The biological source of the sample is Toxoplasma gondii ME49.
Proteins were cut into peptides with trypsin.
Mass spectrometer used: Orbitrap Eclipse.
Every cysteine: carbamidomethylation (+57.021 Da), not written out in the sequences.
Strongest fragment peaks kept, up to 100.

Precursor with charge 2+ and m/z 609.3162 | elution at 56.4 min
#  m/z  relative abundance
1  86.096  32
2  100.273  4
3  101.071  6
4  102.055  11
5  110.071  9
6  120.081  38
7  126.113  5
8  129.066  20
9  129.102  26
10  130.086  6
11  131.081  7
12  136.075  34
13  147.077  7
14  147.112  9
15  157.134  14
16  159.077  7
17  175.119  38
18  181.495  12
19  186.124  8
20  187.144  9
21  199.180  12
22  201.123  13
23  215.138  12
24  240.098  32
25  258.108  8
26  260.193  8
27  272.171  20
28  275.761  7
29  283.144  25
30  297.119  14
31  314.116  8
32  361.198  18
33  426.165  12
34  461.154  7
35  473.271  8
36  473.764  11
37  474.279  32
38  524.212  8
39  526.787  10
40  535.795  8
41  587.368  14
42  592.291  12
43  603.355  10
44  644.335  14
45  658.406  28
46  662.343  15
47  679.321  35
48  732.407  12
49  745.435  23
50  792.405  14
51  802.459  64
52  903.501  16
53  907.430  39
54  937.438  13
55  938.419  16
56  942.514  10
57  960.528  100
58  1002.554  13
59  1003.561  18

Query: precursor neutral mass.
1216.618 Da, from (m/z − 1.00728) × 2.

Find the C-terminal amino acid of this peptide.
Arginine (R).

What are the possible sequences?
{"EQGTGSALLWR": "99%"}

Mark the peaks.
ion	m/z
imm(L/I)	86.096
imm(Q)	101.071
a1	102.055
int(GT-CO)	131.081
int(GT)	159.077
y1	175.119
b2-H2O	240.098
b2	258.108
b3-H2O	297.119
y2	361.198
y3	474.279
y10-H2O(2+)	535.795
y4	587.368
y5	658.406
y6	745.435
y7	802.459
y8	903.501
y9-H2O	942.514
y9	960.528